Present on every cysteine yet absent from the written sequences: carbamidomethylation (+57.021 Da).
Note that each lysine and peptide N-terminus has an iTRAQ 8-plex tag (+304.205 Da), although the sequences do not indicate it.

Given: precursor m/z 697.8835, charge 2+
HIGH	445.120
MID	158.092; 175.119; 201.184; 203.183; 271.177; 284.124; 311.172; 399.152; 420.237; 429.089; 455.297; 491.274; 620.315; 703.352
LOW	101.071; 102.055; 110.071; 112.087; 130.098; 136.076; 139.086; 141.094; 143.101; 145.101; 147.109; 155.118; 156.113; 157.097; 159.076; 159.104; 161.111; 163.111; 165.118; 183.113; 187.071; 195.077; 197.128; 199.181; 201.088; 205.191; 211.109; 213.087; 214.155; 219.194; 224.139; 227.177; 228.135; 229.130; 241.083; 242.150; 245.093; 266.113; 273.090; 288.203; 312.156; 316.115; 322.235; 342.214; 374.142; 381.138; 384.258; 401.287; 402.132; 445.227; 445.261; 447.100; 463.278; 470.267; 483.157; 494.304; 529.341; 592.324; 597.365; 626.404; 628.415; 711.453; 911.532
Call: DAEM(ox)VQLLR (0.99)
Modifications: oxidation on M4
Monoisotopic mass: 1393.7542 Da
Precursor error: -1.3 ppm
From protein: NF-kappa-B inhibitor beta (Nfkbib, Q9JIA3)
Annotated peaks:
101.07 imm Q
102.06 imm E
112.09 imm R-NH3
158.09 y1-NH3
175.12 y1
271.18 y2-NH3
288.20 y2
384.26 y3-NH3
401.29 y3
420.24 b1
463.28 a2
491.27 b2
529.34 y4
592.32 a3
620.32 b3
628.42 y5
703.35 b4-CH4SO
711.45 y6-CH4SO
911.53 y8-CH4SO

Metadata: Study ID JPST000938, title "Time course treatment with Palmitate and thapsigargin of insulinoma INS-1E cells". Sample origin: Rattus rattus. Sample details: material: INS-1E insulinoma cells; strain: INS-1E. The peptides come from proteins digested with trypsin. The mass spectrometer used was LTQ Orbitrap Velos, with HCD as the fragmentation method.